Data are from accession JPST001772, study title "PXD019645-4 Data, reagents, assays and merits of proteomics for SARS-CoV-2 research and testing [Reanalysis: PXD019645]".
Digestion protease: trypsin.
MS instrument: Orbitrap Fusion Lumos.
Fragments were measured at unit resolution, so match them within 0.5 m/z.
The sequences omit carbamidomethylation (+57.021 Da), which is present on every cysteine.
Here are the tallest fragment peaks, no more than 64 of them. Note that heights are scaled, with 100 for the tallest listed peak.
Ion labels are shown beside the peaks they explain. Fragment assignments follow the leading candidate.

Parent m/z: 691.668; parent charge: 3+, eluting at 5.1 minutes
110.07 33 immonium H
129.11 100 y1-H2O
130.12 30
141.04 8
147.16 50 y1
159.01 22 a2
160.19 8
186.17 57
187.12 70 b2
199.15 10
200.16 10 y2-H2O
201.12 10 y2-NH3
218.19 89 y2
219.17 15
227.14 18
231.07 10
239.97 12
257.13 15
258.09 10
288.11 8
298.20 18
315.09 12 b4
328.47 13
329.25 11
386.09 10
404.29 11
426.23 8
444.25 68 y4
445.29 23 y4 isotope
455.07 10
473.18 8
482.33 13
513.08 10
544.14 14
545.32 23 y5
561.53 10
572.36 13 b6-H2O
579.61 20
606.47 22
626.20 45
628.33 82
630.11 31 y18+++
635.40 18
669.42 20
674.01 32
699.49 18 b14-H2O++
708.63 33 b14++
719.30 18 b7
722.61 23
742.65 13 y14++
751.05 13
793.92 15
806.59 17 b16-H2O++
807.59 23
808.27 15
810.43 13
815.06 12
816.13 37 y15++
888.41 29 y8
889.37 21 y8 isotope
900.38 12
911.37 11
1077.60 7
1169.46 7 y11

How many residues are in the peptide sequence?
20 residues.

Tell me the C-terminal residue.
K = lysine.

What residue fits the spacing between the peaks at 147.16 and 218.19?
The spacing comes out at 71.03. That corresponds to alanine (A), residue mass 71.04.

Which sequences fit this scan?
{"GEAGKFEANGSHTEITPEAK": "firm, 99%"}

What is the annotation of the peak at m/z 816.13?
The ion y15++ accounts for m/z 816.13: the last 15 residues (FEANGSHTEITPEAK), charge 2+.

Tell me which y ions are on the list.
y1, y2, y4, y5, y8, y11, y14, y15 and y18.

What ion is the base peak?
m/z 129.11 is y1-H2O: the last residue (K), charge 1+ after loss of water.

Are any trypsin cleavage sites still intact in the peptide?
Number missed: 1, directly after K5.